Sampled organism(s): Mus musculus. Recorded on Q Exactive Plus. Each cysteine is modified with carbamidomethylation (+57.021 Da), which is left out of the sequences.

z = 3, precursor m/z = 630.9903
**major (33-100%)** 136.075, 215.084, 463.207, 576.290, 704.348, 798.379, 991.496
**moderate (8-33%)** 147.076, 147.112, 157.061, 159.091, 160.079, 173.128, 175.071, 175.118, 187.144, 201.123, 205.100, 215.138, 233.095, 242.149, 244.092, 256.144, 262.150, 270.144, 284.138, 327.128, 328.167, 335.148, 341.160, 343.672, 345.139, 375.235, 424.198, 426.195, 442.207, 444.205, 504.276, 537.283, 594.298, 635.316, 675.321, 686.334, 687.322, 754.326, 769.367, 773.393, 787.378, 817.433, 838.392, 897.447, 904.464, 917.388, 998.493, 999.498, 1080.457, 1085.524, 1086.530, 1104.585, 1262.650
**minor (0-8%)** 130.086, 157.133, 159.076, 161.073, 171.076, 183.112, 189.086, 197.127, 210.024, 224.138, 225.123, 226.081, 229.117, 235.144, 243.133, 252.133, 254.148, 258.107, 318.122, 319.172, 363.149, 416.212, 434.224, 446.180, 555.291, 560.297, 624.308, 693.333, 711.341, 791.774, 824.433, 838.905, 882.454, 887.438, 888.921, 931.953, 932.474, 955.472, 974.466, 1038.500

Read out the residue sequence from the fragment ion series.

From precursor m/z 630.9903 and charge 3+, the neutral mass comes to 1889.949 Da.

y ions: C-terminus first, starting mass water plus a proton (19.018):
y1 175.118: +156.100 = R
y2 335.148: +160.030 = C(+57.02)
y3 463.207: +128.059 = Q
y4 576.290: +113.083 = L/I
y5 704.348: +128.058 = Q
y6 817.433: +113.085 = L/I
y7 904.464: +87.031 = S
y8 991.496: +87.032 = S
y9 1104.585: +113.089 = L/I
y11 1262.650: +158.065 = possibly A + S, or G + T (order not shown)
From the end of the y ladder to the whole peptide (MH+): 628.31 = an unread stretch

Starting from a proton (1.007), the b series reads from the N-terminus:
b2 233.095: +232.088 = possibly M + T (order not shown)
b? 686.334: +453.239 = an unread stretch
b? 787.378: +101.044 = T

From b 233.095, y 1262.650 and the neutral mass: 396.22 = an unread stretch
From b 686.334, y 1262.650 and the neutral mass: 57.02 = G

These steps get as far as [gap 232.088][gap 396.22]GTLSSLQLQCR, leaving the gaps open. Leu and Ile weigh the same, so both are written L.

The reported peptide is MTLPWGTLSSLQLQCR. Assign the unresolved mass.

232.088 = MT (calculated 232.088)
396.22 = LPW (calculated 396.216)
The whole peptide comes to 1889.949 Da, against 1889.949 measured.

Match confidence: almost certain
Labelled peaks:
| m/z | ion |
|---|---|
| 159.091 | imm W |
| 175.118 | y1 |
| 205.100 | a2 |
| 215.084 | b2-H2O |
| 233.095 | b2 |
| 318.122 | y2-NH3 |
| 328.167 | b3-H2O |
| 335.148 | y2 |
| 341.160 | internal-PWG |
| 416.212 | internal-SSLQ |
| 442.207 | internal-PWGT |
| 446.180 | y3-NH3 |
| 463.207 | y3 |
| 555.291 | internal-PWGTL |
| 576.290 | y4 |
| 686.334 | b6 |
| 687.322 | y5-NH3 |
| 704.348 | y5 |
| 769.367 | b7-H2O |
| 773.393 | y13++ |
| 787.378 | b7 |
| 817.433 | y6 |
| 882.454 | b8-H2O |
| 887.438 | y7-NH3 |
| 904.464 | y7 |
| 974.466 | y8-NH3 |
| 991.496 | y8 |
| 1104.585 | y9 |
| 1262.650 | y11 |